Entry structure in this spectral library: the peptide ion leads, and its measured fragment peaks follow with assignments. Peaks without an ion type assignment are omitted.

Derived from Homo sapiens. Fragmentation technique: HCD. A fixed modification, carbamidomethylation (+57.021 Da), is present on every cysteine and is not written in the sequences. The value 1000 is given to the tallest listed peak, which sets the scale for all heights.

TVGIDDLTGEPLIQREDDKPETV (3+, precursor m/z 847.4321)
- 143.118   194 [internal-GI-CO]
- 159.076   29 [internal-TG]
- 171.113   68 [internal-GI]
- 173.128   1000 [a2]
- 183.149   30 [internal-PL-CO]
- 199.108   59 [internal-EP-CO]
- 201.123   335 [b2]
- 211.144   34 [internal-PL]
- 215.139   24 [internal-LT]
- 219.134   64 [y2]
- 227.103   194 [internal-EP]
- 229.118   33 [internal-ID]
- 231.061   26 [internal-DD]
- 240.134   24 [b3-H2O]
- 258.145   386 [b3]
- 286.140   68 [internal-GID]
- 288.119   40 [internal-TGE]
- 328.150   112 [internal-PET]
- 330.166   36 [y3-H2O]
- 343.234   88 [a4]
- 344.145   80 [internal-IDD]
- 371.229   26 [b4]
- 401.166   119 [internal-GIDD]
- 427.218   106 [y4-H2O]
- 445.195   47 [internal-DDLT]
- 445.229   338 [y4]
- 468.245   26 [b5-H2O]
- 486.255   58 [b5]
- 573.324   90 [y5]
- 583.272   29 [b6-H2O]
- 688.351   51 [y6]
- 770.404   125 [y13²⁺]
- 770.906   140 [y13²⁺ 13C]
- 863.436   67 [y15²⁺]
- 913.960   74 [y16²⁺]
- 914.462   104 [y16²⁺ 13C]
- 970.503   27 [y17²⁺]
- 971.003   41 [y17²⁺ 13C]
- 1085.529   42 [y19²⁺]
- 1170.581   48 [y21²⁺]
- 1216.580   29 [y10]
- 1539.801   67 [y13]
- 1540.803   74 [y13 13C]
Est. probability: 0.99